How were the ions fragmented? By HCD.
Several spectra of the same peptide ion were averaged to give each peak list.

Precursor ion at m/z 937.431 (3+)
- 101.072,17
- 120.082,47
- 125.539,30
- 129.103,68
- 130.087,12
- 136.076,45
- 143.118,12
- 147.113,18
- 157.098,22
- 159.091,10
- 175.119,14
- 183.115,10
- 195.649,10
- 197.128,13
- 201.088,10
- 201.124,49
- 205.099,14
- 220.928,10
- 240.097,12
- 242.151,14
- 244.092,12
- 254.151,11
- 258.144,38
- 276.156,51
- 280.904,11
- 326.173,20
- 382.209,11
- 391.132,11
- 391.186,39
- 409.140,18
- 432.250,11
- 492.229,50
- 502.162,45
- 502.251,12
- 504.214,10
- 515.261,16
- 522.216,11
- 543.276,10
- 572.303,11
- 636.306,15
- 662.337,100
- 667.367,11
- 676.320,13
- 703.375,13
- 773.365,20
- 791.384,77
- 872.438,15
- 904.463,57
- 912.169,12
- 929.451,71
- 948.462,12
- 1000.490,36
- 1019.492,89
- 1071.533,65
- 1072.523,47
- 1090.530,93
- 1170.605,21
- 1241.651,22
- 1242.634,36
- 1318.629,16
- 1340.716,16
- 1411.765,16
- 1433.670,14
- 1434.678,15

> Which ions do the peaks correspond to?
101.072 immonium Q | 129.103 a2 | 130.087 y1-NH3 | 147.113 y1 | 157.098 b2 | 201.088 int. AE | 258.144 y2-H2O | 276.156 y2 | 391.132 b4-H2O | 391.186 y3 | 409.140 b4 | 492.229 y4 | 504.214 b5-H2O | 662.337 y6 | 773.365 y7-H2O | 791.384 y7 | 904.463 y8 | 1019.492 y9 | 1072.523 y10-H2O | 1090.530 y10 | 1318.629 y12 | 1433.670 y13 | 1434.678 y13 isotope

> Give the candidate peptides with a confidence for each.
GVC[+47.9847]TLEDLAEQGIDDLADIEGLTDEK, probability 0.99

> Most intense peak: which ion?
m/z 662.337 is assigned as y6, that is, the last 6 residues (GLTDEK), charge 1+.

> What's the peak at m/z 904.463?
The peak at m/z 904.463 is the ion y8, which here means the last 8 residues (IEGLTDEK), charge 1+.

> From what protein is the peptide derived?
Transcription termination/antitermination protein NusA (nusA, P0AFF6), residues 452 to 477.

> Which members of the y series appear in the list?
y1, y2, y3, y4, y6, y7, y8, y9, y10, y12 and y13.